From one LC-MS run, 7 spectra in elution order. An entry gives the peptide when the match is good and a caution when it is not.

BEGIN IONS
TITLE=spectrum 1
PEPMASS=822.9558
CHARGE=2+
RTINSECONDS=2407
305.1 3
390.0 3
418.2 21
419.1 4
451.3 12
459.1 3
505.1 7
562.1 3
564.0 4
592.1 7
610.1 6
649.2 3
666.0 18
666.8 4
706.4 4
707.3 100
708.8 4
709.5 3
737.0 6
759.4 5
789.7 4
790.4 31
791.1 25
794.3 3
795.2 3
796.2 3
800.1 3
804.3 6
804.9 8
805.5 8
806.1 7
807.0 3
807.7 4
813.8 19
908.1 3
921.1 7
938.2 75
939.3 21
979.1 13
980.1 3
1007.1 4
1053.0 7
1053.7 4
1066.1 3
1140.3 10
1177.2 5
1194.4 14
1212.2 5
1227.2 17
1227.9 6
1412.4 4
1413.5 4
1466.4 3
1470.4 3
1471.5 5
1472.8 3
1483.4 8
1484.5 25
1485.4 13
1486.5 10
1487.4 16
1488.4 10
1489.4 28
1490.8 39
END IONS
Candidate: (tmtpro)-LSSN(deam)NSASQK(tmtpro) [0.60] or (tmtpro)-LSSNN(deam)SASQK(tmtpro) [0.35]
The peaks do not settle the modification site.
Fragment annotation (first sequence):
m/z 451.3: y1
m/z 666.0: y3
m/z 938.2: y6
m/z 1140.3: y8
m/z 1227.2: y9
m/z 418.2: b1
m/z 505.1: b2
m/z 592.1: b3
m/z 707.3: b4
m/z 908.1: b6
m/z 979.1: b7
m/z 1194.4: b9
m/z 649.2: y3-NH3
m/z 804.3: b5-NH3
m/z 390.0: a1
m/z 564.0: a3
m/z 813.8: parent-H2O^2
m/z 419.1: b1 13C
m/z 666.8: y3 13C
m/z 939.3: y6 13C
m/z 980.1: b7 13C

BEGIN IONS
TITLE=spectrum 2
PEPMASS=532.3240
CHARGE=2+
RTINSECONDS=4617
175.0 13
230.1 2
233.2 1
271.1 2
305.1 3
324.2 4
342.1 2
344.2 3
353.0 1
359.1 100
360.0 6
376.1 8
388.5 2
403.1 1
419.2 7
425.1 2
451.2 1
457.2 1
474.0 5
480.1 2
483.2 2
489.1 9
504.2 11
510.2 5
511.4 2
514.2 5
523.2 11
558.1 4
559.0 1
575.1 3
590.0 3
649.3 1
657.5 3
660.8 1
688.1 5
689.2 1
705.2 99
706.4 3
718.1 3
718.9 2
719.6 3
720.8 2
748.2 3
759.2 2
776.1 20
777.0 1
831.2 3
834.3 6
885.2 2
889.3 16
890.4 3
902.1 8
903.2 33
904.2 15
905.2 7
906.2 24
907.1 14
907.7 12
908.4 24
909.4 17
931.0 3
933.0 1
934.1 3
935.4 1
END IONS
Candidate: (tmtpro)-AITDALR [0.99]
Chemical formula: C40[13C]7H83N11[15N]2O14; Residues the ladder does not order: none
Fragment annotation:
m/z 175.0: y1
m/z 359.1: y3
m/z 474.0: y4
m/z 575.1: y5
m/z 376.1: b1
m/z 489.1: b2
m/z 590.0: b3
m/z 705.2: b4
m/z 776.1: b5
m/z 889.3: b6
m/z 558.1: y5-NH3
m/z 523.2: parent-H2O^2
m/z 360.0: y3 13C
m/z 559.0: y5-NH3 13C
m/z 706.4: b4 13C
m/z 777.0: b5 13C
m/z 890.4: b6 13C

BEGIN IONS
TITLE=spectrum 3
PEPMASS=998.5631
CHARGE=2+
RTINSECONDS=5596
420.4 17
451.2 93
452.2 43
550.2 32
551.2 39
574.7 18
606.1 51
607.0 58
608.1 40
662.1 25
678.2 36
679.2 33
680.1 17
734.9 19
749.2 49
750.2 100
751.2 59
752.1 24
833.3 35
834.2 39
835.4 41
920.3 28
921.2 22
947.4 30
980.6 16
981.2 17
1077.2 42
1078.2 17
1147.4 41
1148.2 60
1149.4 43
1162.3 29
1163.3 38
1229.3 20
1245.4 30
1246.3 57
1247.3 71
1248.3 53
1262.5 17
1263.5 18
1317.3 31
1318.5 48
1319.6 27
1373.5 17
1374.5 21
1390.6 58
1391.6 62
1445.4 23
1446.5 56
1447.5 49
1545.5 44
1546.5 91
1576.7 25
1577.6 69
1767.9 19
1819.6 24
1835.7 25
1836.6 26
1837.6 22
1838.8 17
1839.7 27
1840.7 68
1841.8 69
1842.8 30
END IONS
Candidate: (tmtpro)-DADQVNQ(deam)AVAQVK(tmtpro) at M+1 [0.40] or (tmtpro)-DADQVNQAVAQVK(tmtpro) at M+2 [0.35] or (tmtpro)-DADQVN(deam)QAVAQVK(tmtpro) at M+1 [0.05] or (tmtpro)-DADQVNQAVAQ(deam)VK(tmtpro) at M+1 [0.05]
Deamidation and a 13C precursor both add about 1 Da.
Fragment annotation (first sequence):
m/z 451.2: y1
m/z 550.2: y2
m/z 678.2: y3
m/z 749.2: y4
m/z 1162.3: y8
m/z 606.1: b3
m/z 833.3: b5
m/z 947.4: b6
m/z 1147.4: b8
m/z 1246.3: b9
m/z 1317.3: b10
m/z 1445.4: b11
m/z 1229.3: b9-NH3

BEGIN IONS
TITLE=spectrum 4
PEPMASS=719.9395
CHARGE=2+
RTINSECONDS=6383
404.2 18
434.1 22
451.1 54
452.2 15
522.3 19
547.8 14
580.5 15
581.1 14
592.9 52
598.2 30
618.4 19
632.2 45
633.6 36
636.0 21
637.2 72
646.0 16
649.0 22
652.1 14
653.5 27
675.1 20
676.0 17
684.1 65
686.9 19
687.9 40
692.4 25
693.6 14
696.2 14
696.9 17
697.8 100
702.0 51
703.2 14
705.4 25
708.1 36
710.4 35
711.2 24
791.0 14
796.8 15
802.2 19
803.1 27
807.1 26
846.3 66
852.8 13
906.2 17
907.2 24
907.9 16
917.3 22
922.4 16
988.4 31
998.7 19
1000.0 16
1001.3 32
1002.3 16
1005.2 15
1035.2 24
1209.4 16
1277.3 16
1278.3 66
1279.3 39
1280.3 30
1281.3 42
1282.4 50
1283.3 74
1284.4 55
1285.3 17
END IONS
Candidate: (tmtpro)-VLDVDAAK(tmtpro) [0.99]
Chemical formula: C52[13C]14H113N11[15N]4O19; Residues the ladder does not order: none
Fragment annotation:
m/z 451.1: y1
m/z 522.3: y2
m/z 592.9: y3
m/z 708.1: y4
m/z 922.4: y6
m/z 1035.2: y7
m/z 404.2: b1
m/z 632.2: b3
m/z 846.3: b5
m/z 917.3: b6
m/z 988.4: b7
m/z 434.1: y1-NH3
m/z 452.2: y1 13C

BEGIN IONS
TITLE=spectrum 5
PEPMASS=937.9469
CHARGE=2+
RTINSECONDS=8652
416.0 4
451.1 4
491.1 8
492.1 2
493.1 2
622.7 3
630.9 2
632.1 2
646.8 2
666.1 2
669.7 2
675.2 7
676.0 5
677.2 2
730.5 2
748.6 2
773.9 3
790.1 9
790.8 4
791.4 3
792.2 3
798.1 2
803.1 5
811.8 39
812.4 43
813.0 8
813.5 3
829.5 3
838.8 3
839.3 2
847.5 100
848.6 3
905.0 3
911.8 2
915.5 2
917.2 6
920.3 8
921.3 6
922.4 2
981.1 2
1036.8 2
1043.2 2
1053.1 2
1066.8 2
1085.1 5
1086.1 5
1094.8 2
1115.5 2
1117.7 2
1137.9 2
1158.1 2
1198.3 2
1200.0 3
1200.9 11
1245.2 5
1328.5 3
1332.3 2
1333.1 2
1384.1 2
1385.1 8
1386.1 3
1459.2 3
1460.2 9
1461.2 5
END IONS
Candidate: (tmtpro)-WALDPNNESQYAY [0.60]
Fragment annotation:
m/z 416.0: y3
m/z 491.1: b1
m/z 675.2: b3
m/z 790.1: b4
m/z 1115.5: b7
m/z 492.1: b1 13C

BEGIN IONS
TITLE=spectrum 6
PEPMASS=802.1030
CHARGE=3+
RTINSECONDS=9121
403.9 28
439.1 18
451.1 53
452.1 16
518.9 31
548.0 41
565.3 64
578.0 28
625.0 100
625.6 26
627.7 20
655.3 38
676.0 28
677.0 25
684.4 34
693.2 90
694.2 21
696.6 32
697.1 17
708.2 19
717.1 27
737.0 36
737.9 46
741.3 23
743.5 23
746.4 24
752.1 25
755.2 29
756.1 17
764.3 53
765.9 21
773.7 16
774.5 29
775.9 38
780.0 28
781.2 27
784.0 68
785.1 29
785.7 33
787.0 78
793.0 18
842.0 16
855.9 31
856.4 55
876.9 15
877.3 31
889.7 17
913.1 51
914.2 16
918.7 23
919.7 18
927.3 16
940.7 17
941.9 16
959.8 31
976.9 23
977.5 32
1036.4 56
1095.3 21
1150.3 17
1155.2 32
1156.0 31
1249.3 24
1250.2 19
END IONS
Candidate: (tmtpro)-EGDAVFINVN(deam)YAIQNK(tmtpro) [0.75] or (tmtpro)-EGDAVFIN(deam)VNYAIQNK(tmtpro) [0.20]
The peaks do not settle the modification site.
Fragment annotation (first sequence):
m/z 451.1: y1
m/z 565.3: y2
m/z 693.2: y3
m/z 877.3: y5
m/z 439.1: y5^2
m/z 1155.2: y7
m/z 627.7: y8^2
m/z 741.3: y10^2
m/z 1036.4: b7
m/z 1150.3: b8
m/z 1249.3: b9
m/z 625.0: b9^2
m/z 764.3: b11^2
m/z 856.4: b13^2
m/z 977.5: b15^2
m/z 755.2: b11-H2O^2
m/z 578.0: a3 or y7^2
m/z 452.1: y1 13C
m/z 694.2: y3 13C
m/z 1250.2: b9 13C

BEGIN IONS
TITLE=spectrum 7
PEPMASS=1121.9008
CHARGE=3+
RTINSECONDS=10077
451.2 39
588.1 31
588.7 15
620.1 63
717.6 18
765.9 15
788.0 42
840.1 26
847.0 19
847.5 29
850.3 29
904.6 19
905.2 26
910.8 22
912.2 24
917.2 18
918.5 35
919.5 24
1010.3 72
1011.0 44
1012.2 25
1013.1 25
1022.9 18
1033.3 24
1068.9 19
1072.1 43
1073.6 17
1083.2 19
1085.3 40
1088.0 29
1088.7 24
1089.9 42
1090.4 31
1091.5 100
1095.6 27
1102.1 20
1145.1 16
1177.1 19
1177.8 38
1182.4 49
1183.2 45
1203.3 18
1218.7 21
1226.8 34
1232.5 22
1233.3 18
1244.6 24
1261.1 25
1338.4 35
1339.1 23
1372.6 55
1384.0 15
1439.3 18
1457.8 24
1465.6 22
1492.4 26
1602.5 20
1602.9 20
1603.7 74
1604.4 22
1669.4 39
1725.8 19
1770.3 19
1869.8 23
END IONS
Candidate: (tmtpro)-LSDYGAVGDGVTDDTTSFINLEAEHK(tmtpro) at M+1 [0.99]
Chemical formula: C134[13C]14H230N32[15N]4O52; From protein: Gp2.52 (2.52, B6V2M5); Residues: 15-40; Organism: Bacillus phage; Residues the ladder does not order: L1-D3, Y4-G5, G10-V11, T12-D13, T15-L21, E22-E24
Fragment annotation:
m/z 451.2: y1
m/z 588.1: y2
m/z 917.2: y5
m/z 847.5: y12^2
m/z 905.2: y13^2
m/z 1091.5: y17^2
m/z 765.9: y18^3
m/z 1177.1: y19^2
m/z 1226.8: y20^2
m/z 1372.6: y23^2
m/z 620.1: b3
m/z 840.1: b5
m/z 1010.3: b7
m/z 1182.4: b9
m/z 1338.4: b11
m/z 1669.4: b14
m/z 1183.2: b9 13C

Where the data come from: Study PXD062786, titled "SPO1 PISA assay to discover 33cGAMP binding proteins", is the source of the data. In terms of species, the sample is from Bacillus phage SPO1. Conditions of this sample: material: phage-infected cell lysate; extract: soluble protein after heat treatment (PISA); multiplexed conditions: buffer control, 3′3′-cGAMP 200 µM, 3′3′-cGG 200 µM; heat gradient 48–58 °C. The digest was prepared with trypsin. Instrument and fragmentation method: Orbitrap Eclipse, CID. Fragment masses are of low resolution, good to about 0.5 m/z.